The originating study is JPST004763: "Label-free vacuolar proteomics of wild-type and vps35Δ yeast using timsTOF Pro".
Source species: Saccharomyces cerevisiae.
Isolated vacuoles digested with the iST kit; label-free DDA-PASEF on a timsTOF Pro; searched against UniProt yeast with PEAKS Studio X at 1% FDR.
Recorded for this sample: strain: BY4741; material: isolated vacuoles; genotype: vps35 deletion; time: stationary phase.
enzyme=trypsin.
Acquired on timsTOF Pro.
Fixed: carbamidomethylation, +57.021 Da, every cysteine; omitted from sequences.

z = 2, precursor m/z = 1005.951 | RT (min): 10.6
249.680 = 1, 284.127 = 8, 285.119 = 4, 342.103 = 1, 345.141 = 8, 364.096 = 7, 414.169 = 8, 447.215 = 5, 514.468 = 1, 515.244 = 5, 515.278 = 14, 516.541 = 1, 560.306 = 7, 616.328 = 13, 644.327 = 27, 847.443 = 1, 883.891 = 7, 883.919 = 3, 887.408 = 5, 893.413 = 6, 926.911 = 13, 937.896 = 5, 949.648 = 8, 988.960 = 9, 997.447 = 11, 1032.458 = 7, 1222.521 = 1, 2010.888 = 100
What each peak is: 285.12 b4-H2O; 447.22 y4; 515.28 b6; 560.31 y5; 616.33 a7; 644.33 b7; 887.41 b9; 893.41 y8; 926.91 y18(2+); 997.45 p-NH3(2+); 2010.89 p
Peptide candidates:
1. SAGSVIEQDGSSGM[Oxidation]EIENGK [high, 90%]
Mods: oxidation on M14
Share of listed intensity explained: 72%
Protein's organism: Saccharomyces cerevisiae
Observed mass: 2009.887 Da
Order not fixed by the main ion series: S1-A2, G3-I6, Q8-D9, G10-S12, G13-E15, E17-K20